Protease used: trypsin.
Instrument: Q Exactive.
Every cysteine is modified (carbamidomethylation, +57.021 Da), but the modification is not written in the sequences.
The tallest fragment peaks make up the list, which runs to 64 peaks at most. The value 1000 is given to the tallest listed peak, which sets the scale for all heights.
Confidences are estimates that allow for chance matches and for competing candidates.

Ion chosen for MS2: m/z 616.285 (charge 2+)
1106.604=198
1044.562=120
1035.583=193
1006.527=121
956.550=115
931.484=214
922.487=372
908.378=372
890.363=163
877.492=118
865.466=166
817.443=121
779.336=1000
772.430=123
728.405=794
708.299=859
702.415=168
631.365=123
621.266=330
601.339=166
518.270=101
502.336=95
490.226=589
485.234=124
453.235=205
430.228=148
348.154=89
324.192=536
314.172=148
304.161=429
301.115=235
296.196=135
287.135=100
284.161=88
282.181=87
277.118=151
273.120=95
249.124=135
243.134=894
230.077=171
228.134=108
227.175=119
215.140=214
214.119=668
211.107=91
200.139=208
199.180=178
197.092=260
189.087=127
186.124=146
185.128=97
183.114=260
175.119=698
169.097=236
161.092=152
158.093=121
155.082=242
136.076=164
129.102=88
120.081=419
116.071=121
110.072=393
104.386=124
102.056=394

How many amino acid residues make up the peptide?
Residues: 11.

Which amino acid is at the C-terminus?
R (arginine).

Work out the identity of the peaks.
y7 (779.336); y6 (708.299); y1 (175.119); y4 (490.226); b3 (324.192); y2 (304.161); imm. E (102.056); y8 (908.378); y5 (621.266); a2 (183.114); b4 (453.235); y8-18 (890.363); internal LEA (314.172); a3 (296.196); y1-17 (158.093); y2-17 (287.135); b2 (211.107)

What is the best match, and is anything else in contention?
- (pyro)-QVLEASMGEER 99%

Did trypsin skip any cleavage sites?
None present.

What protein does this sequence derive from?
30S ribosomal protein S1 (rpsA, A0ABR4RBB5), residues 182 to 192.

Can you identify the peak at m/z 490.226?
For m/z 490.226, the assignment is y4: the last 4 residues (GEER), charge 1+.

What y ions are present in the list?
y1, y2, y4, y5, y6, y7 and y8.